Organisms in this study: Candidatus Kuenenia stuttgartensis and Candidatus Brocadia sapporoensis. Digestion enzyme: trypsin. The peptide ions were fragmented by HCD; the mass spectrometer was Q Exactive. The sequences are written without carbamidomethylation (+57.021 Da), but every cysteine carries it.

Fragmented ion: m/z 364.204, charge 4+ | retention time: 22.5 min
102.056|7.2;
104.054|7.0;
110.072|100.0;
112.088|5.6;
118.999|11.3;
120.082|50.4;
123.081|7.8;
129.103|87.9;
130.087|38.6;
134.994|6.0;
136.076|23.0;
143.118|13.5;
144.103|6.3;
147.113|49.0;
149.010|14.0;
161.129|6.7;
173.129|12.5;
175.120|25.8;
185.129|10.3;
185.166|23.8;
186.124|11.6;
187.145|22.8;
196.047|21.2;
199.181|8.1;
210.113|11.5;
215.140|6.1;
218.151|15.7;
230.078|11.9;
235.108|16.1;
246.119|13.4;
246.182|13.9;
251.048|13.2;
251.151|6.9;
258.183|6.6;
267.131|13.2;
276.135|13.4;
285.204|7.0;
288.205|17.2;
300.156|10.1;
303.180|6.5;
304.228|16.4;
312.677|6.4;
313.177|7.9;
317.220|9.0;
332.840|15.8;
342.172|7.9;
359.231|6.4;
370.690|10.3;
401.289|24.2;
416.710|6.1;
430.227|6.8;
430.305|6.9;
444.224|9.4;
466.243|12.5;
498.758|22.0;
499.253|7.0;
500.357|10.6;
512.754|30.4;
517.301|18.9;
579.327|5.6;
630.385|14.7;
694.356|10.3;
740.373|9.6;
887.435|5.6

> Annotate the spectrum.
110.072 (immonium H), 129.103 (y1-H2O), 120.082 (immonium F), 147.113 (y1), 130.087 (y1-NH3), 512.754 (b8^2+), 246.182 (y2), 370.690 (b6^2+), 740.373 (b6), 444.224 (b7^2+), 317.220 (y3), 313.177 (b5^2+), 342.172 (b8^3+), 102.056 (immonium E), 285.204 (b2), 430.305 (y4), 112.088 (immonium R-NH3), 887.435 (b7)

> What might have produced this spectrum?
* RKPNEDFHLAVK 0.99

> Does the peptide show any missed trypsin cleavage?
1, located after R1.

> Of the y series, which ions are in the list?
y1, y2, y3 and y4.